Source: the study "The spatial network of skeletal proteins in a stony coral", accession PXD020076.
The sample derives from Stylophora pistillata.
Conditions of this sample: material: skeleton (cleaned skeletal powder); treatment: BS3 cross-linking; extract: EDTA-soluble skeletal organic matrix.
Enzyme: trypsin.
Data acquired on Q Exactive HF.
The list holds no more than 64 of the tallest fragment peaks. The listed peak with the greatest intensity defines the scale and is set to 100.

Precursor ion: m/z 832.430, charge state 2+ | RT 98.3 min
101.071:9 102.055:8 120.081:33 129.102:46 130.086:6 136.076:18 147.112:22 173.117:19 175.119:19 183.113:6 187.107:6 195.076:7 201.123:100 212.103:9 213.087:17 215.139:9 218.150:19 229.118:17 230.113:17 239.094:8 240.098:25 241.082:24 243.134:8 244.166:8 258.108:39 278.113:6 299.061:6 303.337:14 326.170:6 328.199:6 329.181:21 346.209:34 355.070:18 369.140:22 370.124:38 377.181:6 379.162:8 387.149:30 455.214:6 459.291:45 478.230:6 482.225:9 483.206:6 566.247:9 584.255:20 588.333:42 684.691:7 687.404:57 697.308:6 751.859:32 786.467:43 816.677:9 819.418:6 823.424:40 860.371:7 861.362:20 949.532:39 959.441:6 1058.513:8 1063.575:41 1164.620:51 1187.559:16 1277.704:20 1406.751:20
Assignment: QEELTNYVVEIQAK
Estimated probability: 99%
Competing matches: n/a
Modified residues: none | Intensity explained: 81% | Cleavages seen: 12 of 13 | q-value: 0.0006 | Observed mass: 1662.845 Da
Labelled peaks: y2-NH3 at 201.123, y6 at 687.404, y10 at 1164.620, y1-H2O at 129.102, y4 at 459.291, y7 at 786.467, y5 at 588.333, y9 at 1063.575, p-H2O(2+) at 823.424, b2 at 258.108, y8 at 949.532, b3-NH3 at 370.124, y3 at 346.209, b3 at 387.149, b2-H2O at 240.098, b2-NH3 at 241.082, b3-H2O at 369.140, y1 at 147.112, y3-NH3 at 329.181, y12 at 1406.751, b7-NH3 at 861.362, b5-NH3 at 584.255, y11 at 1277.704, y2 at 218.150, imm. Y at 136.076, a2 at 230.113, internal-VE at 229.118, b10-H2O at 1187.559, internal-LT at 215.139, b4-H2O at 482.225, a1 at 101.071, imm. E at 102.055, internal-TNY at 379.162, internal-EL at 243.134, b9-H2O at 1058.513, b7-H2O at 860.371, b6-H2O at 697.308, internal-NYV at 377.181, y1-NH3 at 130.086, internal-TNYV at 478.230, b8-H2O at 959.441, y3-H2O at 328.199, internal-NY at 278.113, b4-NH3 at 483.206